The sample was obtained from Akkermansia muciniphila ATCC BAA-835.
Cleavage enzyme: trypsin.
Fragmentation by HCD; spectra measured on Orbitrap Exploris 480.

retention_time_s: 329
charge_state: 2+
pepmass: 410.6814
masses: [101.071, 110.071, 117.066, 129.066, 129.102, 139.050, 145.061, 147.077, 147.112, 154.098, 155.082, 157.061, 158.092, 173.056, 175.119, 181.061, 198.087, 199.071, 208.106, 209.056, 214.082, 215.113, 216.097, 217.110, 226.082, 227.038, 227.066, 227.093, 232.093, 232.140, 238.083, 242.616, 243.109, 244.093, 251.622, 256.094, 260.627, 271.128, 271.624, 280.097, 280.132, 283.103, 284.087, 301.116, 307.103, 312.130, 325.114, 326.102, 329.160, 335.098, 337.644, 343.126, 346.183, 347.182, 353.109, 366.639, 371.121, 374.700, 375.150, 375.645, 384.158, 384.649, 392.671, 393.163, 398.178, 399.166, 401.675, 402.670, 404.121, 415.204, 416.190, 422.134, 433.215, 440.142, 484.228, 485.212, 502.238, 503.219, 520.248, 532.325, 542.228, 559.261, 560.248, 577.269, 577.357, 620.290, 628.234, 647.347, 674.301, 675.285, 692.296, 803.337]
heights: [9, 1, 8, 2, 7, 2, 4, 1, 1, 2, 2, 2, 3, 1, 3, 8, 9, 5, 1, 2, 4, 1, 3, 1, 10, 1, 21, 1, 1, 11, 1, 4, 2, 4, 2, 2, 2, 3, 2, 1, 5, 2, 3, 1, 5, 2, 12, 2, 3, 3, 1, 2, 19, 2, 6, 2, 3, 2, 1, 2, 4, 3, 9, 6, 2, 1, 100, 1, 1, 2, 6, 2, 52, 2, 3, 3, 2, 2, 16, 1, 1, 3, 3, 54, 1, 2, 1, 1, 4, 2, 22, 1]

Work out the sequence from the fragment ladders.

Precursor m/z = 410.6814, charge = 2+, neutral mass = 819.348 Da.

Start at 19.018 (water plus a proton) and follow the y series from the C-terminus:
y1 175.119: +156.101 = R
y2 232.140: +57.021 = G
y3 346.183: +114.043 = N
y4 433.215: +87.032 = S
y5 520.248: +87.033 = S
y6 577.269: +57.021 = G
y7 692.296: +115.027 = D
What is left from the last y ion to MH+: 128.06 = Q

We read the b series from the N-terminus, starting from a proton (1.007):
b2 244.093: +243.086 = a gap that could be D + Q, or E + N, or G + W
b3 301.116: +57.023 = G

Assigned peptide QDGSSNGR, theoretical mass 819.347 Da.

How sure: 99%
Marked peaks: 101.071: a1 | 117.066: internal GS-CO | 145.061: internal GS | 158.092: y1-NH3 | 173.056: internal DG | 175.119: y1 | 208.106: y4-H2O^2 | 214.082: internal GSS-H2O | 215.113: y2-NH3 | 216.097: a2 | 217.110: y4^2 | 226.082: b2-H2O | 227.066: b2-NH3 | 232.093: internal GSS | 232.140: y2 | 244.093: b2 | 251.622: y5-H2O^2 | 260.627: y5^2 | 280.132: y6-H2O^2 | 283.103: b3-H2O | 284.087: b3-NH3 | 301.116: b3 | 329.160: y3-NH3 | 337.644: y7-H2O^2 | 346.183: y3 | 371.121: b4-NH3 | 401.675: p-H2O^2 | 415.204: y4-H2O | 416.190: y4-NH3 | 433.215: y4 | 502.238: y5-H2O | 503.219: y5-NH3 | 520.248: y5 | 559.261: y6-H2O | 560.248: y6-NH3 | 577.269: y6 | 628.234: b7-H2O | 692.296: y7